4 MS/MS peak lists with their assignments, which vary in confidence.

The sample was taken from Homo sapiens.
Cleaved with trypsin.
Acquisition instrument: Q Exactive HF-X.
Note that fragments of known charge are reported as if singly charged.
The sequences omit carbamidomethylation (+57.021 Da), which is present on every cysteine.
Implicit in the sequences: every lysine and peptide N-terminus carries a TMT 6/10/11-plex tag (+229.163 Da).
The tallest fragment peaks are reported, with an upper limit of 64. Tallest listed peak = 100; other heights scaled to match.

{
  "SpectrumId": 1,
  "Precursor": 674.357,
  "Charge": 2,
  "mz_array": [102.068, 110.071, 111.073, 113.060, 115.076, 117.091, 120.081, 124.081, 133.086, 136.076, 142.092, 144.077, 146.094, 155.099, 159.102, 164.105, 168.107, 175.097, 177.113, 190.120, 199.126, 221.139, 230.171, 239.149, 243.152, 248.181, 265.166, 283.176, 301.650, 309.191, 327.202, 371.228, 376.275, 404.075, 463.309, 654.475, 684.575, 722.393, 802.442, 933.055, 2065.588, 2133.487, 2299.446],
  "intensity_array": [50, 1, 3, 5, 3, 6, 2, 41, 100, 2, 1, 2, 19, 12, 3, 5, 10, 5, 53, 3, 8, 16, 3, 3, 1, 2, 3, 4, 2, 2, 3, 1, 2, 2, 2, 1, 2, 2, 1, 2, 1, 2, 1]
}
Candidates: unknown

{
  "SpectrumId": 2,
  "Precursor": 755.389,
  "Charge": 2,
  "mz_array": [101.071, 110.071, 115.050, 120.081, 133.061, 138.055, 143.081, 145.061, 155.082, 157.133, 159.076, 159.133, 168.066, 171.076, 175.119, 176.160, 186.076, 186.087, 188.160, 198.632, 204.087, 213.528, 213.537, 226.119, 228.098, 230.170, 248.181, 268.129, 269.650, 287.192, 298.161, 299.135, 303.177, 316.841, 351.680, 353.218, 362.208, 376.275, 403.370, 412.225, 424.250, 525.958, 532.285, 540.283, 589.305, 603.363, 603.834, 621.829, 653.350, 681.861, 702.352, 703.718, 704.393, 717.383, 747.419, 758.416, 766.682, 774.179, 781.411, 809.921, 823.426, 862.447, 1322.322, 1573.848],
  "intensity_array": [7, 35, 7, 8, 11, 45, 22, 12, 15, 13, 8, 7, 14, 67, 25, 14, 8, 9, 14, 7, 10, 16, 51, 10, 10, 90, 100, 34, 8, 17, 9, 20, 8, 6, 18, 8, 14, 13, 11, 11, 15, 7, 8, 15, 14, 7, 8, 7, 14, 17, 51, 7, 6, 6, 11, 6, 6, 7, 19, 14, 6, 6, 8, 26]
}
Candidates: no confident match

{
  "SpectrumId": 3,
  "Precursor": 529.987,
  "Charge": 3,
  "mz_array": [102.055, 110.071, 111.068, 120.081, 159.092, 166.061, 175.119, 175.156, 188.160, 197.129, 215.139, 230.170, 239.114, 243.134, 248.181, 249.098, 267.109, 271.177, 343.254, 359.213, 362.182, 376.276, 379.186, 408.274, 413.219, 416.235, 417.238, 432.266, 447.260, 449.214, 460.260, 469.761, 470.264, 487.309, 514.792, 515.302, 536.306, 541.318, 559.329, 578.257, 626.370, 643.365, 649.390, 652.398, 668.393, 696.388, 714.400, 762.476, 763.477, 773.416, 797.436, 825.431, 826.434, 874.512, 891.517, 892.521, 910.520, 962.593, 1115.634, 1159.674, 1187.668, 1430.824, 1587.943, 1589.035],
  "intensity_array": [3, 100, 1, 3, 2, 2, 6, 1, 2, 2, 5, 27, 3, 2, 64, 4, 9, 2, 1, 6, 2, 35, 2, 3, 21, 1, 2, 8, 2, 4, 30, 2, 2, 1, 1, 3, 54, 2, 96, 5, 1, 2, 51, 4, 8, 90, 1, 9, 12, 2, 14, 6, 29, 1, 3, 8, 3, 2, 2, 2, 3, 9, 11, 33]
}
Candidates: unassigned

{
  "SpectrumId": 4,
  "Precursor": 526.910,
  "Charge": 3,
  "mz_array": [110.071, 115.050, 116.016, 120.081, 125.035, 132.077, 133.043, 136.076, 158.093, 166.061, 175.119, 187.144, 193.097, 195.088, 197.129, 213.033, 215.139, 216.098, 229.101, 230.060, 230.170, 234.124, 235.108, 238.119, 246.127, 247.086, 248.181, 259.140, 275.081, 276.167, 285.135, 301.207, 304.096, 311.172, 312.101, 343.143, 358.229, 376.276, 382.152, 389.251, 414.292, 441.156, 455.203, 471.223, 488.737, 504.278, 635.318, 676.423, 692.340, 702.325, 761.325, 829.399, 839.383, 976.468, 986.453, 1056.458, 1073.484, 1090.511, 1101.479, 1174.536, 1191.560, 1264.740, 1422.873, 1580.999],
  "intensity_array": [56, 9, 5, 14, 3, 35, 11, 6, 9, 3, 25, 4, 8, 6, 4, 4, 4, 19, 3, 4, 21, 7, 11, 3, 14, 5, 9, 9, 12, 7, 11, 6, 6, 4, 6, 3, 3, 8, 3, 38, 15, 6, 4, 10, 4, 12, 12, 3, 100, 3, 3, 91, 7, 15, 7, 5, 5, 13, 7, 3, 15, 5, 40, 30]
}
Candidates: not identified